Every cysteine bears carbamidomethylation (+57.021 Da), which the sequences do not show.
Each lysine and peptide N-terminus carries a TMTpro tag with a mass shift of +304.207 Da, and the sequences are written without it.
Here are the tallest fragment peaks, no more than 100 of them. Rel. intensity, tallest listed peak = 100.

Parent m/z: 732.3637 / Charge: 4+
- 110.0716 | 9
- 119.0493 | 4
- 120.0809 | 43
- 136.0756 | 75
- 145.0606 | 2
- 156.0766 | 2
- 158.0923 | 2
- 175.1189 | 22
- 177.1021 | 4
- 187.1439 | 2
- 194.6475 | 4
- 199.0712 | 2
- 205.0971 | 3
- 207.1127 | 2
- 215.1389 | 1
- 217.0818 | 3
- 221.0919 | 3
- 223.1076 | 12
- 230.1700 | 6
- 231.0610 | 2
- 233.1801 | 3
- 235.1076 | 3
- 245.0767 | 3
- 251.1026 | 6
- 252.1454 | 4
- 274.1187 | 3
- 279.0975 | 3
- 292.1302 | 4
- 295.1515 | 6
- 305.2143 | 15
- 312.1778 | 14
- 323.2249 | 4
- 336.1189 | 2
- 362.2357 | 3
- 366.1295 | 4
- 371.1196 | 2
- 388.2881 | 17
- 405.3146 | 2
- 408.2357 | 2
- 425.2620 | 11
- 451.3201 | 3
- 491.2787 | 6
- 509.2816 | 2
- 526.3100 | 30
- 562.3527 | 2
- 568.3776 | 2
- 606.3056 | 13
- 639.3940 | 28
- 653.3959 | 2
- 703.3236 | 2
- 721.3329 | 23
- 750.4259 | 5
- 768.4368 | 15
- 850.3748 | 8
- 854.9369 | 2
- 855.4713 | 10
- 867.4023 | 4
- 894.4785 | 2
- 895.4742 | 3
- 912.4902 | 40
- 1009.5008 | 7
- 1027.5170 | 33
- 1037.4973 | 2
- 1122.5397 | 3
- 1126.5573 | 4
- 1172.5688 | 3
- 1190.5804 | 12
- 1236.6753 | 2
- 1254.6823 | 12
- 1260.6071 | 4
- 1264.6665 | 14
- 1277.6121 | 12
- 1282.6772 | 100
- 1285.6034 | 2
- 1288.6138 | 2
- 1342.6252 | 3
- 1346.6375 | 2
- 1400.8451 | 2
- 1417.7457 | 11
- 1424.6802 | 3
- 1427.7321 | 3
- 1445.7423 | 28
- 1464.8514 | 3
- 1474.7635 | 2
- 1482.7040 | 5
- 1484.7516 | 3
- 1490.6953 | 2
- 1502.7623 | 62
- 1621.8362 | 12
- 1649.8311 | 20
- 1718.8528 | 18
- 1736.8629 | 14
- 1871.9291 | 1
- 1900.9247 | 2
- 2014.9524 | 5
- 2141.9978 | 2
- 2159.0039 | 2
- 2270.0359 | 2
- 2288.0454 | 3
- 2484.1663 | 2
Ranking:
  GEDDEKYGFSYDGSELTIHR (confidence 0.99)
Calculated mass: 2925.4278 Da
Precursor error: -0.7 ppm
Matched intensity: 89%
Bond coverage: 19 of 19
Protein: Neural cell adhesion molecule 1 (NCAM1, A0A9F5MQT0)
Position in protein: 253-272
Measured neutral mass: 2925.426 Da
Assigned peaks: 110.0716 is imm. H, 120.0809 is imm. F, 136.0756 is imm. Y, 145.0606 is int. GS, 158.0923 is y1-NH3, 175.1189 is y1, 177.1021 is int. GF-CO, 187.1439 is int. LT-CO, 199.0712 is int. SE-H2O, 205.0971 is int. GF, 207.1127 is int. FS-CO, 215.1389 is int. LT, 217.0818 is int. SE, 221.0919 is int. YG, 223.1076 is int. SY-CO, 231.0610 is int. DD, 235.1076 is int. FS, 245.0767 is int. ED, 251.1026 is int. SY, 274.1187 is int. GFS-H2O, 279.0975 is int. YD, 292.1302 is int. GFS, 295.1515 is y2-NH3, 305.2143 is whole tag, 312.1778 is y2, 336.1189 is int. YDG, 362.2357 is b1, 366.1295 is int. SYD, 408.2357 is y3-NH3, 425.2620 is y3, 491.2787 is b2, 509.2816 is y4-NH3, 526.3100 is y4, 562.3527 is int. EK, 606.3056 is b3, 639.3940 is y5, 653.3959 is int. KYG, 703.3236 is b4-H2O, 721.3329 is b4, 750.4259 is y6-H2O, 768.4368 is y6, 850.3748 is b5, 855.4713 is y7, 894.4785 is y8-H2O, 912.4902 is y8, 1009.5008 is y9-H2O, 1027.5170 is y9, 1172.5688 is y10-H2O, 1190.5804 is y10, 1254.6823 is a6, 1264.6665 is b6-H2O, 1277.6121 is y11, 1282.6772 is b6, 1417.7457 is a7, 1424.6802 is y12, 1427.7321 is b7-H2O, 1445.7423 is b7, 1474.7635 is a8, 1484.7516 is b8-H2O, 1502.7623 is b8, 1621.8362 is a9, 1649.8311 is b9, 1718.8528 is b10-H2O, 1736.8629 is b10, 2014.9524 is b12, 2141.9978 is b14-NH3, 2159.0039 is b14, 2270.0359 is b15-H2O, 2288.0454 is b15, 2484.1663 is b17-H2O

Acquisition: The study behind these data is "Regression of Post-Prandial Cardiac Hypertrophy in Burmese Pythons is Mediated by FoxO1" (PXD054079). The sample under study is from Python bivittatus. Digestion of the proteins employed trypsin. The measurements were made on Q Exactive HF-X. These are deconvoluted peaks, so an ion of higher charge, the precursor included, can appear at its 1+ m/z.